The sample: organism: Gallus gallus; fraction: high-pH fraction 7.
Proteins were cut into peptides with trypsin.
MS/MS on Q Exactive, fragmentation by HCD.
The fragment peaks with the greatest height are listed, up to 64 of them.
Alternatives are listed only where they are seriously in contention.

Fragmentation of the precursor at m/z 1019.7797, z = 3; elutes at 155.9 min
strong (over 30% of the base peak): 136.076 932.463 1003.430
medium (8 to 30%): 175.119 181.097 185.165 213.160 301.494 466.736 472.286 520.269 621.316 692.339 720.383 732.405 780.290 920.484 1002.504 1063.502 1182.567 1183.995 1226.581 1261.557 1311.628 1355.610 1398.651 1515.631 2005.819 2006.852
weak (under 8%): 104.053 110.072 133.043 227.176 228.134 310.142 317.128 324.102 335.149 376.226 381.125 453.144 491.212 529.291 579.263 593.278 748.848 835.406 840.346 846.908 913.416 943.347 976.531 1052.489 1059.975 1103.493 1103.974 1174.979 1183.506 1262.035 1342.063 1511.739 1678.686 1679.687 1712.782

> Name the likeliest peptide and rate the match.
VLYC[+57.0215]GVC[+57.0215]SLPTEYC[+57.0215]EYMPDVTK[+57.0215]C[+57.0215]R (fairly high, 90%)

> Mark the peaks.
immonium M = 104.053, immonium C(cam) = 133.043, immonium Y = 136.076, y1 = 175.119, a2 = 185.165, b2 = 213.160, internal C[+57.0215]GV = 317.128, internal YC[+57.0215] = 324.102, y2 = 335.149, b3 = 376.226, internal YC[+57.0215]G = 381.125, internal EYC[+57.0215] = 453.144, y7(2+) = 466.736, internal PTEY = 491.212, y3 = 520.269, b5 = 593.278, y4 = 621.316, b6 = 692.339, y5 = 720.383, internal PTEYC[+57.0215]E = 780.290, y6 = 835.406, y7 = 932.463, y15(2+) = 1003.430, b9 = 1052.489, y16(2+) = 1059.975, y8 = 1063.502, y17(2+) = 1103.493, y18-NH3(2+) = 1174.979, y18(2+) = 1183.506, y9 = 1226.581, y20(2+) = 1261.557, y10 = 1355.610, y11 = 1515.631, y12 = 1678.686, y12 iso1 = 1679.687, y15 = 2005.819

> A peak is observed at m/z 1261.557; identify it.
At m/z 1261.557: y20(2+), corresponding to the last 20 residues (GVCSLPTEYCEYMPDVTKCR), charge 2+.

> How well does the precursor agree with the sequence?
Using the theoretical m/z of 1019.7810, one obtains an error of -1.2 ppm.

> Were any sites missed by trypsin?
There are none.